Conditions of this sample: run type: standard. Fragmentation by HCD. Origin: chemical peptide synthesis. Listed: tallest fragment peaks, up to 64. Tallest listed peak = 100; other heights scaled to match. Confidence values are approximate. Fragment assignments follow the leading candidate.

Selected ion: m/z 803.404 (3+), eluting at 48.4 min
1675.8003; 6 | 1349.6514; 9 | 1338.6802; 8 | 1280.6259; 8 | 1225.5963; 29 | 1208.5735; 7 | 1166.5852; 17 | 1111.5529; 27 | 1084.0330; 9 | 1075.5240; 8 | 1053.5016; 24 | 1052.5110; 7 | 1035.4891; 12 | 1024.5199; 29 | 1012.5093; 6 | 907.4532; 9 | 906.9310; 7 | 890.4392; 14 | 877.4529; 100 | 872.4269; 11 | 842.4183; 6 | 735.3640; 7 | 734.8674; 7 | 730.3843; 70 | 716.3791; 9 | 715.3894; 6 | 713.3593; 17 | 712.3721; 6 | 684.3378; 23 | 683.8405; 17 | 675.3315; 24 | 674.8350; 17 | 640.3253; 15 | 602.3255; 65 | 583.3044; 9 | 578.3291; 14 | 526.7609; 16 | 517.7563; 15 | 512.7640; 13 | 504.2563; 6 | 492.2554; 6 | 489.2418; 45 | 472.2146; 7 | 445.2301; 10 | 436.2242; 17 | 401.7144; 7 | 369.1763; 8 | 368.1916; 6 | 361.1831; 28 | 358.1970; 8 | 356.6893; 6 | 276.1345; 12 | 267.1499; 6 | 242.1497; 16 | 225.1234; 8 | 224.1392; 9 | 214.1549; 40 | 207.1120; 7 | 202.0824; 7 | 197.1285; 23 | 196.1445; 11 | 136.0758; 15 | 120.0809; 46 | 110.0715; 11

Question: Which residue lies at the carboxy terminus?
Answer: The residue is glutamate (E).

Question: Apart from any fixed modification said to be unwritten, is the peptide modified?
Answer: None.

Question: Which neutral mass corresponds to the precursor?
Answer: It is 2407.190 Da, since (m/z − 1.00728) × 3 gives that value.

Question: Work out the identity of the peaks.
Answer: y3 +RGE = 361.1831; y4 +Q = 489.2418; y5 +L = 602.3255; y6 +Q = 730.3843; y7 +F = 877.4529; y8 +F = 1024.5199; y8++ = 512.7640; y9 +S = 1111.5529; y10 +N = 1225.5963; y11 +L = 1338.6802; y14 +SSY = 1675.8003; y15++ +H = 906.9310; y19++ = 1084.0330; b2 +QL = 242.1497; y4-NH3 = 472.2146; y6-H2O = 712.3721; y6-NH3 = 713.3593; y6-H2O++ = 356.6893; y8-NH3++ = 504.2563; y10-NH3 = 1208.5735; y19-NH3++ = 1075.5240; b2-H2O = 224.1392; b2-NH3 = 225.1234; b4-H2O = 368.1916; b4-NH3 = 369.1763; b6-H2O = 578.3291; b7-H2O = 715.3894; b7-NH3 = 716.3791; b7-H2O++ = 358.1970; b8-H2O++ = 401.7144; b9-NH3 = 890.4392; b9-H2O++ = 445.2301; b10-H2O = 1052.5110; b10-NH3 = 1053.5016; b10-H2O++ = 526.7609; b11-NH3 = 1166.5852; b11-H2O++ = 583.3044; b12-NH3 = 1280.6259; b12-H2O++ = 640.3253; b13-H2O++ = 683.8405; b13-NH3++ = 684.3378; a2 = 214.1549; internal NS = 202.0824; internal FQ = 276.1345; immonium H = 110.0715; immonium F = 120.0809; immonium Y = 136.0758

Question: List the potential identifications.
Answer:
#1 QLGSPLHSSYLNSFFQLQRGE - firm

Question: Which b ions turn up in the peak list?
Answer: b2.

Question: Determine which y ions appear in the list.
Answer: y3, y4, y5, y6, y7, y8, y9, y10, y11, y14, y15 and y19.